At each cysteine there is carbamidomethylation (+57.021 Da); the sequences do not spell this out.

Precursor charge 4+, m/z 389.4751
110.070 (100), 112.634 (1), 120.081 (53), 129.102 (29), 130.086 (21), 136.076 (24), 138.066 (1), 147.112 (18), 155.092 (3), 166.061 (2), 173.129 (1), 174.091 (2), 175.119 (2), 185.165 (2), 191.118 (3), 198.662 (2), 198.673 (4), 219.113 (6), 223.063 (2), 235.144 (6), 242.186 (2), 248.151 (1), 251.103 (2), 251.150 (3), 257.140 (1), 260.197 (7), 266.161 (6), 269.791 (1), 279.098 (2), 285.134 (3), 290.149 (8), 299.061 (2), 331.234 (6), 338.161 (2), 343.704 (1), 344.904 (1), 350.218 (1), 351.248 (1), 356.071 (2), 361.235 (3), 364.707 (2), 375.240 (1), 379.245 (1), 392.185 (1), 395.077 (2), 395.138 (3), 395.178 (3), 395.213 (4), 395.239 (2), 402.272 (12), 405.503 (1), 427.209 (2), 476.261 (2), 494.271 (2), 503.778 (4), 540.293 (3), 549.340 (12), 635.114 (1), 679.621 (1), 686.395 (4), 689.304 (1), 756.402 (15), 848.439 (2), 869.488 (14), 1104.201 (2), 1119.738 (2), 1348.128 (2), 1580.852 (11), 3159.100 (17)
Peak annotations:
147.112 y1 +K
260.197 y2 +L
331.234 y3 +A
402.272 y4 +A
549.340 y5 +F
686.395 y6 +H
343.704 y6++
266.161 b2 +HK
379.245 b3 +I
494.271 b4 +D
756.402 b6 +YV
869.488 b7 +I
503.778 b8++ +H
129.102 y1-H2O
130.086 y1-NH3
242.186 y2-H2O
248.151 b2-H2O
361.235 b3-H2O
476.261 b4-H2O
351.248 a3
191.118 int FA-CO
219.113 int FA
251.103 int DY-CO
251.150 int IH
257.140 int HF-CO
279.098 int DY
285.134 int HF
290.149 int FAA
350.218 int VIH
392.185 int IDY
427.209 int HFAA
110.070 imm(H)
120.081 imm(F)
136.076 imm(Y)
Possible peptides:
1) HKIDYVIHFAALK | almost certain, 99%
Formula: C75H115N19O17
Precursor mass error: -0.3 ppm
Matched intensity: 79%
Source protein: UDP-glucose 4-epimerase (G4VEM1)

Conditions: The sample is from Schistosoma mansoni. Recorded for this sample: material: esophageal fragment; time: adult, 45 days after mouse infection. The sample was digested using trypsin.